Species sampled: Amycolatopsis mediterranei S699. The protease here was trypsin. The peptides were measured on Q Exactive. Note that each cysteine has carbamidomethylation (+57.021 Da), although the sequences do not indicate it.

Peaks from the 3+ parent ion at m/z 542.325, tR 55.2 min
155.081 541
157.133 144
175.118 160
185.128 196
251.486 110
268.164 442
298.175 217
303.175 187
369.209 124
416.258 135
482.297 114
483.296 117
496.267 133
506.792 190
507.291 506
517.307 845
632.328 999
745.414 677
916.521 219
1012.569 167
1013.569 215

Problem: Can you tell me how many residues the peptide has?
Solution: 15 residues.

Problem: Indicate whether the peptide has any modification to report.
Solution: No modifications to list.

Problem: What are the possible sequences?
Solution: LATTLLPGLLDTLQR (confidence 0.99)

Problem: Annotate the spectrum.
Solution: [(175.118, "y(1)"), (303.175, "y(2)"), (416.258, "y(3)"), (517.307, "y(4)"), (632.328, "y(5)"), (745.414, "y(6)"), (1012.569, "y(9)"), (506.792, "y(9) 2+"), (185.128, "b(2)"), (268.164, "b(3)-H2O"), (369.209, "b(4)-H2O"), (482.297, "b(5)-H2O"), (157.133, "a(2)"), (155.081, "PG internal")]